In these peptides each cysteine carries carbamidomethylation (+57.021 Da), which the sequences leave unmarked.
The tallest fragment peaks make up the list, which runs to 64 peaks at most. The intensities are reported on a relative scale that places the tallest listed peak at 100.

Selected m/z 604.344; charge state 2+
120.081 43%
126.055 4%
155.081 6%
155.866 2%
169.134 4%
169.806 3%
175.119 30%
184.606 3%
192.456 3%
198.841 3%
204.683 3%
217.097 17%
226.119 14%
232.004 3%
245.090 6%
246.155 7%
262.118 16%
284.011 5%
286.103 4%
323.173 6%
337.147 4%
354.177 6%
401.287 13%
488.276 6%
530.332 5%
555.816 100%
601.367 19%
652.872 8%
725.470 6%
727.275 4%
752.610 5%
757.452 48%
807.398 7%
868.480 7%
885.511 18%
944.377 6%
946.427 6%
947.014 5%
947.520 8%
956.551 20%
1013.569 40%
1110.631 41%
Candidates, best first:
#1 PPGAQGVAELLR [99%]
Modified residues: none
Elemental formula: C53H90N16O16
Calculated monoisotopic mass: 1206.6721 Da
Explained intensity: 67%
Bonds covered: 9 of 11
Taxon: Homo sapiens
Neutral mass: 1206.673 Da
Fragment matches: 555.816 -> y11++; 757.452 -> y7+; 1110.631 -> y11+; 1013.569 -> y10+; 175.119 -> y1+; 956.551 -> y9+; 601.367 -> y5+; 885.511 -> y8+; 226.119 -> internal-PGA; 401.287 -> y3+; 868.480 -> y8-NH3+; 807.398 -> b9+; 323.173 -> b4+; 155.081 -> internal-PG; 354.177 -> internal-PGAQ; 530.332 -> y4+

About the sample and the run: The biological material was derived from Homo sapiens. Spectra were acquired by HCD fragmentation.